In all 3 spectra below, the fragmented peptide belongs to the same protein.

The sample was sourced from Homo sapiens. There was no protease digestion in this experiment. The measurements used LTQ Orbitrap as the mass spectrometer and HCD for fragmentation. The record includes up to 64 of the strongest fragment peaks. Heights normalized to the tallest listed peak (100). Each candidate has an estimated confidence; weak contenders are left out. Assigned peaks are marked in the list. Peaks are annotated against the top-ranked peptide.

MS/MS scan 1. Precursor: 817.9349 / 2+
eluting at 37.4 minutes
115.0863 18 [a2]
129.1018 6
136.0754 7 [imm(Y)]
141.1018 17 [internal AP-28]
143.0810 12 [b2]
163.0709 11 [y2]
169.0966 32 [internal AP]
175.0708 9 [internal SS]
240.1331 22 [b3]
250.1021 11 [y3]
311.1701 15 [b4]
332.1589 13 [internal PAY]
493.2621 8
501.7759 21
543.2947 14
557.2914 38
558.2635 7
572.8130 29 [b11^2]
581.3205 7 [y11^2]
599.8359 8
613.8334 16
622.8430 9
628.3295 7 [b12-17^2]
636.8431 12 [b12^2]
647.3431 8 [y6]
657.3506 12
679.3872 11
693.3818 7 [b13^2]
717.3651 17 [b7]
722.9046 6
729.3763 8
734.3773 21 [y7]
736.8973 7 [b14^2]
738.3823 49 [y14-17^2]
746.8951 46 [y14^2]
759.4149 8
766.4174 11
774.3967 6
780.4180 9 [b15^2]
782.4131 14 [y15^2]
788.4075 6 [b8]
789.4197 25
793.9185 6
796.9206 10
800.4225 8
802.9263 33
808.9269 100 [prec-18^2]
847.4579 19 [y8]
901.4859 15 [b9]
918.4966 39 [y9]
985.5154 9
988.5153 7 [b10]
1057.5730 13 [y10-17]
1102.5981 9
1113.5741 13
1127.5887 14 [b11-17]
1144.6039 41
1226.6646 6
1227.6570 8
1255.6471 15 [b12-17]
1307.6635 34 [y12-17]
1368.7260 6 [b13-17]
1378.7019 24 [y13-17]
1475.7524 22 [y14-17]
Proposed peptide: AAPAYSRALSRQLSSG (prob. 99%)

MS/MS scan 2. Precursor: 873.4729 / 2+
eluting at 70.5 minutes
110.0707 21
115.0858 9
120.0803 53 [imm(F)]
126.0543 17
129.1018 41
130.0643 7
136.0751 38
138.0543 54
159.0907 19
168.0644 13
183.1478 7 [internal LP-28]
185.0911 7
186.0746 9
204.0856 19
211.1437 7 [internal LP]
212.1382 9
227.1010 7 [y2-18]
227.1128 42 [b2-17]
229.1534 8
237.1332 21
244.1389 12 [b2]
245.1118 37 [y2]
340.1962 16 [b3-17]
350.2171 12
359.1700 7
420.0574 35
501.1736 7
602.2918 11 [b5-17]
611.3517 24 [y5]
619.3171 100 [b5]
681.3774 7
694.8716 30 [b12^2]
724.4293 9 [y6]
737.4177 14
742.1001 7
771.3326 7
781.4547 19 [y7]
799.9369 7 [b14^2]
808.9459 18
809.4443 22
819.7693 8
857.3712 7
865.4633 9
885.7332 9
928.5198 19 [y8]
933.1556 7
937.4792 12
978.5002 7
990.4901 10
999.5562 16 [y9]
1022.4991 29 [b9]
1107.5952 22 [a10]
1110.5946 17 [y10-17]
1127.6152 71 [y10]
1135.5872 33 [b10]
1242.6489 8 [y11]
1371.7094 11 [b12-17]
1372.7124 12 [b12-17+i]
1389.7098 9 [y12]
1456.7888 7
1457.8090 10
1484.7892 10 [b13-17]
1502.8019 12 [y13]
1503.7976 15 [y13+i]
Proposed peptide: SRLFDQAFGLPRLPE (prob. 99%)

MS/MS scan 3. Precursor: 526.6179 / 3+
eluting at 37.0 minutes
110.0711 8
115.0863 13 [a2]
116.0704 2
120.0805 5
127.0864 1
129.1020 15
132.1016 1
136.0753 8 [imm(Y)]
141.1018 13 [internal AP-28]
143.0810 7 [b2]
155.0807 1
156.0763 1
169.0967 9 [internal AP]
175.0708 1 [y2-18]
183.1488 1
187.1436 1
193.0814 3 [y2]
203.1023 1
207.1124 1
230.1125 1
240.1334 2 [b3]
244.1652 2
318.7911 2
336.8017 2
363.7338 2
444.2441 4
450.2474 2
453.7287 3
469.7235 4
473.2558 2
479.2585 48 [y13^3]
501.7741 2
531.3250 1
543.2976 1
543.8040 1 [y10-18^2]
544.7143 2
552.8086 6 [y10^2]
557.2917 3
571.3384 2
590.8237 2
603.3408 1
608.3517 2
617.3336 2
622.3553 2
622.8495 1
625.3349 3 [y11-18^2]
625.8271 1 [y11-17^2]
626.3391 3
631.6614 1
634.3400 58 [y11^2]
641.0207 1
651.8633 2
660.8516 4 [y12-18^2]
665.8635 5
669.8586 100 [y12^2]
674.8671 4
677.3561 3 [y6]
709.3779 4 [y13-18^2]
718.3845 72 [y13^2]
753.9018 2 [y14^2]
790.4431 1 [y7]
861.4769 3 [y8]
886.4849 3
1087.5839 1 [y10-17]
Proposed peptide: AAPAYSRALSRQLSS (prob. 99%)

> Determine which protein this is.
Heat shock protein beta-1 (HSPB1, P04792).

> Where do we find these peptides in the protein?
SRLFDQAFGLPRLPE (26-40), AAPAYSRALSRQLSS (69-83), AAPAYSRALSRQLSSG (69-84).

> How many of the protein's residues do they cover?
31 of 205 residues covered (15%).